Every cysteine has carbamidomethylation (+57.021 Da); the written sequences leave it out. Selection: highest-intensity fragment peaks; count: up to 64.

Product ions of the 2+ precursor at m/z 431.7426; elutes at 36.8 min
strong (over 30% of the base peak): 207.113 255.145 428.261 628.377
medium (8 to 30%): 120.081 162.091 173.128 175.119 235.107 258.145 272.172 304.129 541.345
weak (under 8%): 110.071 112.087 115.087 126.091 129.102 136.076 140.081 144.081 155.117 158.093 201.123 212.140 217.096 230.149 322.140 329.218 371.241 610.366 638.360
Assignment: SFSLGVPR [high, 99%]
Modified residues: none | Chemical formula: C39H63N11O11 | Monoisotopic mass: 861.4709 Da | Mass error: -0.2 ppm | Explained intensity: 91% | Cleavages seen: 6 of 7
Interpreted peaks: 112.09 (immonium R-NH3) | 120.08 (immonium F) | 158.09 (y1-NH3) | 173.13 (int SL-CO) | 175.12 (y1) | 201.12 (int SL) | 207.11 (a2) | 217.10 (b2-H2O) | 235.11 (b2) | 255.15 (y2-NH3) | 258.15 (int SLG) | 272.17 (y2) | 304.13 (b3-H2O) | 322.14 (b3) | 371.24 (y3) | 428.26 (y4) | 541.35 (y5) | 610.37 (y6-H2O) | 628.38 (y6)

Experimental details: The technique used to fragment the peptides was HCD. The sample consists of synthetic peptides.